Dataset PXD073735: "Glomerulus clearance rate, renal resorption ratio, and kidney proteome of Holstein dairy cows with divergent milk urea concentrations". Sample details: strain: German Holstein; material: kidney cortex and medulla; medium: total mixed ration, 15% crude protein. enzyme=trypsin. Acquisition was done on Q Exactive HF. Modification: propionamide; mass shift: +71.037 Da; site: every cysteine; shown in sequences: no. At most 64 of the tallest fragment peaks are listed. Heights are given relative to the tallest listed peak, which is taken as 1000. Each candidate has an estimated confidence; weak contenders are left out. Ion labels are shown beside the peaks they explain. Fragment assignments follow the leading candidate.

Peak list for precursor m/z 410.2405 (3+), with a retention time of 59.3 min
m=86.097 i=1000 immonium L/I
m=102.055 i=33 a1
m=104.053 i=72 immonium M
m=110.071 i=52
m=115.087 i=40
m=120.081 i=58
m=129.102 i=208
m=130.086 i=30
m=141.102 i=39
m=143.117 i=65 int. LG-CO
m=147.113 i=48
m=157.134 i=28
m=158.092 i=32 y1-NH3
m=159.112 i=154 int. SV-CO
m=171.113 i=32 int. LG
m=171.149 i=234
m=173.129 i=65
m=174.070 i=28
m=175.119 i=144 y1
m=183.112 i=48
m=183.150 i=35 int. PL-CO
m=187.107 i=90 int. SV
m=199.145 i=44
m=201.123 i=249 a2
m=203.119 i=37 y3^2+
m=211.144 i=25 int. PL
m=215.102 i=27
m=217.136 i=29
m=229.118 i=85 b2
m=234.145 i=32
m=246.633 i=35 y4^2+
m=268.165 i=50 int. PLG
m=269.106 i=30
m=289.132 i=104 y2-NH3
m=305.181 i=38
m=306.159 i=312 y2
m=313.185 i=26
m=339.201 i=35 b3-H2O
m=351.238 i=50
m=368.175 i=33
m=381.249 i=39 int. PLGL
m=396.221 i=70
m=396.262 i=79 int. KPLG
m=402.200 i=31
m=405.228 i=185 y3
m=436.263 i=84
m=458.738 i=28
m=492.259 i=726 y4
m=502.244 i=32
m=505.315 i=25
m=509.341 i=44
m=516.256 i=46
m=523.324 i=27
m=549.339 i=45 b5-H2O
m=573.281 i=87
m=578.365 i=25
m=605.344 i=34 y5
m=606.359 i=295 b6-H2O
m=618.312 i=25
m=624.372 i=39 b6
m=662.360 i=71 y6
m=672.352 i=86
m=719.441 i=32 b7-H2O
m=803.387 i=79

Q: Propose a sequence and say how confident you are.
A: EVKPLGLSVMR
Reliability: confident
Likely interfering peptide: VVDLMVHMASK (3+, m/z 410.55): y1 147.113, b2 199.145, y2 234.145, y3 305.181, y5 573.281, y6 672.352, y7 803.387